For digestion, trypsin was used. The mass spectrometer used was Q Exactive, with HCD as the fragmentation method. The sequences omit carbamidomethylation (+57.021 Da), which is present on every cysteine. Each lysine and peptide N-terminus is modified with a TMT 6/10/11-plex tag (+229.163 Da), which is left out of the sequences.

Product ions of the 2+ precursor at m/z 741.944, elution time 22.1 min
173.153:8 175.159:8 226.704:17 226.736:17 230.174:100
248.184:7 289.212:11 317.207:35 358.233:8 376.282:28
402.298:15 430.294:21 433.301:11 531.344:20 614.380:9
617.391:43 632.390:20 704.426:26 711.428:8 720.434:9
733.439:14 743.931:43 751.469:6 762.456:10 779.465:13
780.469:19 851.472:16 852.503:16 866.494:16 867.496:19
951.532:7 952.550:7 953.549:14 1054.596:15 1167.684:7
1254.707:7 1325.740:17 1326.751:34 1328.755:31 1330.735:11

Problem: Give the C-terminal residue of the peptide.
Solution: Lysine (K)

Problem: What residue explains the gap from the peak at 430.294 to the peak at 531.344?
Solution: The difference is 101.050, which corresponds to threonine (T), residue mass 101.048.

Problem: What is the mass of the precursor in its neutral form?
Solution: Neutral mass: 1481.873 Da; formula: (m/z − 1.00728) × 2.

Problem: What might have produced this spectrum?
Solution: SLTTFSPSGK
Estimated confidence: 0.99

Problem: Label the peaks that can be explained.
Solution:
376.28 y1+
433.30 y2+
617.39 y4+
704.43 y5+
952.55 y7+
317.21 b1+
430.29 b2+
531.34 b3+
632.39 b4+
779.47 b5+
866.49 b6+
614.38 b4-H2O+
289.21 a1+
402.30 a2+
751.47 a5+
733.44 precursor-NH3++
230.17 whole tag

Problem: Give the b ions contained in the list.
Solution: b1, b2, b3, b4, b5 and b6.